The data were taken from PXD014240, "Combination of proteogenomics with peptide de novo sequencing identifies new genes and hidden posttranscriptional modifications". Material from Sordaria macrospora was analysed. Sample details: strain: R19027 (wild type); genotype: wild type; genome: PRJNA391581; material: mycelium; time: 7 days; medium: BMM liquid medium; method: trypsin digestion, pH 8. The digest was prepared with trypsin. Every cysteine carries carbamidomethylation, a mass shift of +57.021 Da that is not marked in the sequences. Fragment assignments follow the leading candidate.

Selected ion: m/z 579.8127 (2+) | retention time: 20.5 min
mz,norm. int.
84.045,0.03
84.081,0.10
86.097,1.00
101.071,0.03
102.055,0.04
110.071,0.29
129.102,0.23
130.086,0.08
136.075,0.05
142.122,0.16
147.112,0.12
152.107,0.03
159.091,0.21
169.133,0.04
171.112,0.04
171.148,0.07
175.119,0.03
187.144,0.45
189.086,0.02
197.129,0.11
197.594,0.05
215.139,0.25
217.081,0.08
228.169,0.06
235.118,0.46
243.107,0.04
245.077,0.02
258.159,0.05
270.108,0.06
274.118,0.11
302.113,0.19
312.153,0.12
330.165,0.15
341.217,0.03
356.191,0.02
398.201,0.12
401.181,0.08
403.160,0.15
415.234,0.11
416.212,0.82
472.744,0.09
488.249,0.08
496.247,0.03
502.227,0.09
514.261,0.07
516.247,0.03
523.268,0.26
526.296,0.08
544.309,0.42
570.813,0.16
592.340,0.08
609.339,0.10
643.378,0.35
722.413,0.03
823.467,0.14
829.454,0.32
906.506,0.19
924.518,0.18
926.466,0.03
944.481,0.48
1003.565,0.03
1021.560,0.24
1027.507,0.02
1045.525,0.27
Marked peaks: 147.112: y1, 416.212: y4, 544.309: y5, 643.378: y6, 829.454: y7, 415.234: y7++, 944.481: y8, 472.744: y8++, 1045.525: y9, 523.268: y9++, 215.139: b2, 330.165: b3, 516.247: b4, 129.102: y1-H2O, 130.086: y1-NH3, 398.201: y4-H2O, 526.296: y5-H2O, 926.466: y8-H2O, 514.261: y9-H2O++, 197.129: b2-H2O, 312.153: b3-H2O, 187.144: a2, 488.249: a4, 189.086: int TD-CO, 217.081: int TD, 228.169: int VK, 270.108: int PGD, 274.118: int DW-CO, 302.113: int DW, 401.181: int DWV, 403.160: int TDW, 502.227: int TDWV, 84.081: immonium K-NH3, 86.097: immonium L/I, 159.091: immonium W
Peptide matches: {"ITDWVKPGDK": "99%"}
Calculated mass: 1157.6081 Da; Mass error: +2.4 ppm; Matched intensity: 73%; Cleavages seen: 7 of 9; Species: Sordaria macrospora